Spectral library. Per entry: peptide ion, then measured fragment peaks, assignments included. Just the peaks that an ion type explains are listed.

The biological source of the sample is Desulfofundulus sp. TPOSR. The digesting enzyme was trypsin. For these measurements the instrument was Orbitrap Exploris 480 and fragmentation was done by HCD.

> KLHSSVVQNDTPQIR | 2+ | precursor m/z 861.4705
110.072   208 <H immonium>
175.120   124 <y1>
224.176   59 <b2-H2O>
225.099   105 <int HS>
251.152   98 <int LH>
312.133   53 <int HSS>
361.235   113 <b3-H2O>
379.247   322 <b3>
411.198   75 <int HSSV>
448.267   55 <b4-H2O>
466.281   114 <b4>
513.318   300 <y4>
553.312   70 <b5>
614.365   740 <y5>
634.373   94 <b6-H2O>
652.378   229 <b6>
729.383   117 <y6>
731.880   219 <y13-H2O^2>
732.379   287 <y13-H2O^2 iso1>
740.881   996 <y13^2>
741.382   999 <y13^2 iso1>
751.451   187 <b7>
797.423   182 <y14^2>
843.433   231 <y7>
852.471   257 <prec-H2O^2>
852.967   474 <prec-NH3^2>
879.513   77 <b8>
971.495   373 <y8>
1070.564   454 <y9>
1108.582   291 <b10>
1169.629   178 <y10>
1209.635   105 <b11>
1256.657   276 <y11>
1326.674   72 <y12-NH3>
1343.700   503 <y12>
1480.760   117 <y13>
Estimated probability: 99%

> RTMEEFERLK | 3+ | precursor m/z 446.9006
102.055   581 <E immonium>
104.053   70 <M immonium>
120.081   999 <F immonium>
129.103   519 <y1-H2O>
130.087   146 <y1-NH3>
147.113   159 <y1>
258.157   84 <b2>
346.710   179 <y5^2>
361.203   66 <a3>
389.198   399 <b3>
402.227   66 <y6-H2O^2>
416.302   109 <y3>
440.898   170 <prec-H2O^3>
490.244   118 <a4>
518.240   557 <b4>
527.335   87 <y4-H2O>
528.322   62 <y4-NH3>
540.251   264 <b8^2>
545.344   372 <y4>
582.798   72 <y9-H2O^2>
596.799   67 <b9^2>
619.286   124 <a5>
647.282   444 <b5>
675.386   69 <y5-NH3>
692.412   472 <y5>
794.361   52 <b6>
803.443   73 <y6-H2O>
821.452   133 <y6>
950.501   58 <y7>
Estimated probability: 99%

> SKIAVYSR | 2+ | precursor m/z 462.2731
136.076   69 <Y immonium>
175.119   182 <y1>
198.124   58 <b2-H2O>
216.135   421 <b2>
262.152   48 <y2>
311.209   76 <b3-H2O>
329.219   203 <b3>
425.217   142 <y3>
524.282   220 <y4>
595.323   907 <y5>
691.371   43 <y6-NH3>
708.407   999 <y6>
Estimated probability: 99%

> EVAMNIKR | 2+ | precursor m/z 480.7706
102.055   45 <a1>
104.053   132 <M immonium>
171.114   11 <int VA>
175.091   51 <int AM-CO>
175.120   158 <y1>
201.124   601 <a2>
203.087   21 <int AM>
211.108   65 <b2-H2O>
229.119   156 <b2>
246.093   14 <int MN>
257.161   11 <y4-NH3^2>
265.677   20 <y4^2>
282.146   94 <b3-H2O>
286.188   13 <y2-NH3>
300.156   52 <b3>
303.215   110 <y2>
317.129   41 <int AMN>
322.684   16 <y5-NH3^2>
331.196   131 <y5^2>
366.715   335 <y6^2>
413.185   22 <b4-H2O>
471.765   556 <prec-H2O^2>
513.317   84 <y4-NH3>
527.232   20 <b5-H2O>
530.343   415 <y4>
640.314   12 <b6-H2O>
644.359   50 <y5-NH3>
661.383   346 <y5>
715.396   69 <y6-NH3>
732.422   999 <y6>
831.491   29 <y7>
Estimated probability: 99%